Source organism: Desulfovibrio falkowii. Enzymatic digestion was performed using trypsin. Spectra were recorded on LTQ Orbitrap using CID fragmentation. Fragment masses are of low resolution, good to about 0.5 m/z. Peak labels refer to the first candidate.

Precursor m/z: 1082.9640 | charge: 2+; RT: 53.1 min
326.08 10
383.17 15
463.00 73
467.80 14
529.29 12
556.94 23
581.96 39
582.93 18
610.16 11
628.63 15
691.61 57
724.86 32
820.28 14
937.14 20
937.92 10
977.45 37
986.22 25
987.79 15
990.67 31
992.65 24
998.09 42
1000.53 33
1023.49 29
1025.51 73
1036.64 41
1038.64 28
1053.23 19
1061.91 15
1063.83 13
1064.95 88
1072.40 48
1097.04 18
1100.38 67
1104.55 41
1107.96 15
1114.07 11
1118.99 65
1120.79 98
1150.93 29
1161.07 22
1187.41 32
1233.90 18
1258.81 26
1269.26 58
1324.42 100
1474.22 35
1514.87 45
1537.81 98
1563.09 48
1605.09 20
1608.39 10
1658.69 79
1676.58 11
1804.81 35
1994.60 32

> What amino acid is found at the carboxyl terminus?
R = arginine.

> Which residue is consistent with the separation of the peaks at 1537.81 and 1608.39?
That is a gap of 70.58, so it matches alanine (A) (residue mass 71.04).

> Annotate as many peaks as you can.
{"y14": 1537.81, "b17-H2O": 1658.69, "b11": 1072.40, "y19 2+": 998.09, "b18": 1804.81, "b12": 1187.41, "y19": 1994.60, "y20-H2O 2+": 1038.64, "b6": 556.94, "y7": 820.28, "a6": 529.29, "b17": 1676.58, "b7-H2O": 610.16, "y15": 1608.39}

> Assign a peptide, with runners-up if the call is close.
- AVAEGEAPSEMDSAEMAQEGR [confident]

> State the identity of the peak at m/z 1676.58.
mz=1676.58; ion=b17; description=the first 17 residues (AVAEGEAPSEMDSAEMA), charge 1+

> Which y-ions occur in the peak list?
y7, y14, y15 and y19.

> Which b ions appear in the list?
b6, b11, b12, b17 and b18.

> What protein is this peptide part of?
MucR family transcriptional regulator (Defa_10370, A0ABQ0E704), residues 39 to 59.